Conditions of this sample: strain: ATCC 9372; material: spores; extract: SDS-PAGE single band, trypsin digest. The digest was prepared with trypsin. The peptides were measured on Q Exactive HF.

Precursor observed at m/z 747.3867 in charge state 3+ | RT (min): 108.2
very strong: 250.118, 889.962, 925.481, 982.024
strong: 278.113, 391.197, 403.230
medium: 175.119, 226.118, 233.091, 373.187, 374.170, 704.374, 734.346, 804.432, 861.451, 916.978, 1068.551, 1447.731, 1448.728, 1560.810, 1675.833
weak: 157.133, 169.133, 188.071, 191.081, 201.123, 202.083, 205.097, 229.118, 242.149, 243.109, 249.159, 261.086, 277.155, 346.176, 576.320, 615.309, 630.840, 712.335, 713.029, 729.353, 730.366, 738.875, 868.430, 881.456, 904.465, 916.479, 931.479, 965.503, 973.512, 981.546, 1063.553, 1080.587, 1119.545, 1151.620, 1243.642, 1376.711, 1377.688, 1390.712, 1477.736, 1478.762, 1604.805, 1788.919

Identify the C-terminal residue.
Arginine, i.e. R.

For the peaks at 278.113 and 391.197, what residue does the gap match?
Gap 113.084: leucine or isoleucine (L/I), residue mass 113.084.

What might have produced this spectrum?
NYLAGNLSFYVIRNPDLDR, very strong, 99%

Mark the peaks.
y1 (175.119); internal-LS (201.123); internal-DL (229.118); internal-LAG (242.149); internal-AGN (243.109); internal-YL-CO (249.159); a2 (250.118); b2-NH3 (261.086); internal-YL (277.155); b2 (278.113); b3-H2O (373.187); b3-NH3 (374.170); b3 (391.197); y3 (403.230); y5 (615.309); y10++ (630.840); y11++ (704.374); y6 (729.353); y13++ (804.432); y14++ (861.451); y7-NH3 (868.430); y15-NH3++ (881.456); y15++ (889.962); y16-H2O++ (916.479); y16++ (925.481); y17-NH3++ (973.512); y17++ (982.024); y18++ (1063.553); y9-NH3 (1080.587); y10-NH3 (1243.642); y11-NH3 (1390.712); y12-NH3 (1477.736)

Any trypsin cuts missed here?
The peptide has 1, after R13.

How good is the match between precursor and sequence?
Referenced to the computed m/z of 747.3868, the error is -0.1 ppm.

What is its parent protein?
Spore cortex lytic enzyme (BATR1942_00375, A0ABN3Z4V8), residues 98 to 116.

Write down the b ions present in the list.
b2 and b3.